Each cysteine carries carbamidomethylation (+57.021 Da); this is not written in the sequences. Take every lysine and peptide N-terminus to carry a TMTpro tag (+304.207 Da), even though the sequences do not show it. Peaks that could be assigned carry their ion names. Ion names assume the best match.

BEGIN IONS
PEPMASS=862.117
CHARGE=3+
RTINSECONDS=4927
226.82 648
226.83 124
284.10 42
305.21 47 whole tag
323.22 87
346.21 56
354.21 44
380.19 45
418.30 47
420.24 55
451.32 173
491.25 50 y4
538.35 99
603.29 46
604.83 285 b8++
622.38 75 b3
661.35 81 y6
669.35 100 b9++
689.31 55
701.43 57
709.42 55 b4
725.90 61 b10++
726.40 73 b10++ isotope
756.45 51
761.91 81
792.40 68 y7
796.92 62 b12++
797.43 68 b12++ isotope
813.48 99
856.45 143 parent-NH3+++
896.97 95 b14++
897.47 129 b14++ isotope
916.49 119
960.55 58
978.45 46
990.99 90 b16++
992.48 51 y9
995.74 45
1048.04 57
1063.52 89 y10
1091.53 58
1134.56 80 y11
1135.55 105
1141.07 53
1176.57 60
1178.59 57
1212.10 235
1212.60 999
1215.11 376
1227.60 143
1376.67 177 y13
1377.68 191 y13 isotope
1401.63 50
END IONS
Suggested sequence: GFLSVREDEIAAEAMGINTTR (very high)
Modifications: only the fixed ones | Chemical formula: C104[13C]7H183N29[15N]2O37S | Monoisotopic mass: 2583.3287 Da | Explained intensity: 33% | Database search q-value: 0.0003 | From protein: Branched-chain amino acid ABC transporter, permease protein (Bd3387, Q6MHZ7) | Residues: 185-205 | Taxon: Bdellovibrio bacteriovorus | Neutral mass: 2583.329 Da | Order taken from the database: G1-L3, V5-D8, E13-A14, N18-R21

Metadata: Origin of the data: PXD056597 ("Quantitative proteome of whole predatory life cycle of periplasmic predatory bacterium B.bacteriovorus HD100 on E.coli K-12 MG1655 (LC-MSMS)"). The material is from Bdellovibrio bacteriovorus HD100. The sample: strain: HD100 and K-12 MG1655; material: cell pellet; genotype: wild type; medium: Ca/HEPES buffer. The proteins underwent trypsin digestion. Mass spectrometer: Orbitrap Fusion Lumos.